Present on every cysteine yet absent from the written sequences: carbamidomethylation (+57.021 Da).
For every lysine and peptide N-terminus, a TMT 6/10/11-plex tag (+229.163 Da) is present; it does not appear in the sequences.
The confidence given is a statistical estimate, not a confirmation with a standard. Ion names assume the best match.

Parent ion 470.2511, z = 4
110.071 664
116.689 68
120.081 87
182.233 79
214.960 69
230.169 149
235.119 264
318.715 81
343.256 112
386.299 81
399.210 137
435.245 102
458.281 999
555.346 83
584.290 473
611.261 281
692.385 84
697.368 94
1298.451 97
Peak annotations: {"399.210": "y3 +HSR", "584.290": "y5 +GQ", "697.368": "y6 +L", "343.256": "b1 +L", "458.281": "b2 +D", "692.385": "b4 +PH", "235.119": "int. PH", "611.261": "int. PHFND", "110.071": "immonium H", "120.081": "immonium F", "230.169": "whole tag"}
Likeliest peptide: LDPHFNDILGQHSR
Certainty: 0.90
Other possibilities: none
Mods: only the fixed ones | Precursor mass error: +0.3 ppm | Share of listed intensity explained: 84% | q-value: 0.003 | Protein match: Casein kinase II subunit alpha' (CSNK2A2, P19784) | Location: 266-279 | Organism: Homo sapiens | Neutral mass: 1876.975 Da | Order not shown by the fragments: P3-H4, F5-I8, G10-Q11, H12-R14

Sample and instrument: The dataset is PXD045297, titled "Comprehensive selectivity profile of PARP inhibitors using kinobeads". Sample from Homo sapiens. Experimental condition: material: lysate mix of HEK293, K-562, HepG2 cells and placenta; method: kinobeads pull-down, TMT labelled. Peptides were generated by digestion with trypsin.